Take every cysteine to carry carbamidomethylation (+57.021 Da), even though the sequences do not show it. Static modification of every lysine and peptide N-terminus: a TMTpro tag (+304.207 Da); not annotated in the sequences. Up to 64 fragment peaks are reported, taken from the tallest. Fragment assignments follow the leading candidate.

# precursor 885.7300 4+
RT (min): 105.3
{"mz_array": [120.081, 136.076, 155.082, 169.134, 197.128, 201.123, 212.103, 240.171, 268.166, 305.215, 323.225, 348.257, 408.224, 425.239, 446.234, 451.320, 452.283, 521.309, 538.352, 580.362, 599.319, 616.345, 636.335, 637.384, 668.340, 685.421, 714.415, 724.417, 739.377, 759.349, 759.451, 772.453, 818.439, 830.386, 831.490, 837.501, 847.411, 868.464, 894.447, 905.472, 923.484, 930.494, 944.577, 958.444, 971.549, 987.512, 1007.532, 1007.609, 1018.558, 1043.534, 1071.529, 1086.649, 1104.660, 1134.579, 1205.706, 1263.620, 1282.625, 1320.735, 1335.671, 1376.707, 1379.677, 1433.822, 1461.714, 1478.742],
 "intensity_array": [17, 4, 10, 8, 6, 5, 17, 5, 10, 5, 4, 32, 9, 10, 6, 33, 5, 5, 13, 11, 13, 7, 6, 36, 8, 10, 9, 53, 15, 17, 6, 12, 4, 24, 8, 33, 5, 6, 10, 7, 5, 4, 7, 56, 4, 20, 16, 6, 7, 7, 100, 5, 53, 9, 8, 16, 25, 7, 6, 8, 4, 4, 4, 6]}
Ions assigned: 451.32 y1 | 580.36 y2 | 637.38 y3 | 724.42 y4 | 837.50 y5 | 1007.61 y7 | 1104.66 y8 | 1205.71 y9 | 1320.74 y10 | 1433.82 y11 | 452.28 b1 | 599.32 b2 | 759.35 b3 | 830.39 b4 | 958.44 b5 | 1071.53 b6 | 1282.63 b8 | 1379.68 b9 | 1478.74 b10 | 1086.65 y8-18 | 894.45 b5-64 | 1007.53 b6-64 | 1461.71 b10-17 | 1043.53 a6 | 155.08 internal-PG | 169.13 internal-PV-28 | 197.13 internal-PV | 201.12 internal-SI | 212.10 internal-PN | 268.17 internal-PGI | 408.22 internal-PNPV | 425.24 internal-PVLD | 521.31 internal-PNPVL | 636.34 internal-PNPVLD | 120.08 F immonium | 305.22 whole tag
Peptide: FM[+15.9949]CAQLPNPVLDSISIIDTPGILSGEK
Match confidence: very high
Mods: oxidation on M2; Precursor mass error: -0.1 ppm; Explained intensity: 72%; Protein: EH domain-containing protein 1 (Ehd1, Q641Z6); Residues: 136-162; Organism: Rattus norvegicus; Measured neutral mass: 3538.891 Da; Stretches of unproven order: P7-N8, L11-I16, G21-I22

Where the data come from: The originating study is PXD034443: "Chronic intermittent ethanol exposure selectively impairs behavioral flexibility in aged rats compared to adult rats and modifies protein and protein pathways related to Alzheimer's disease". Species sampled: Rattus norvegicus. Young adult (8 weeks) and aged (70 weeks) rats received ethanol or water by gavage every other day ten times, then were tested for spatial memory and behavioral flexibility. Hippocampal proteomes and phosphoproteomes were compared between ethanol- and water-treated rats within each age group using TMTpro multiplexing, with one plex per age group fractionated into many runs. Experimental condition: material: hippocampus; time: aged (70 weeks old at start); tmt mix: ethanol gavage and water gavage rats; fraction: 13. The sample was digested using trypsin. The instrument in this experiment was Q Exactive HF.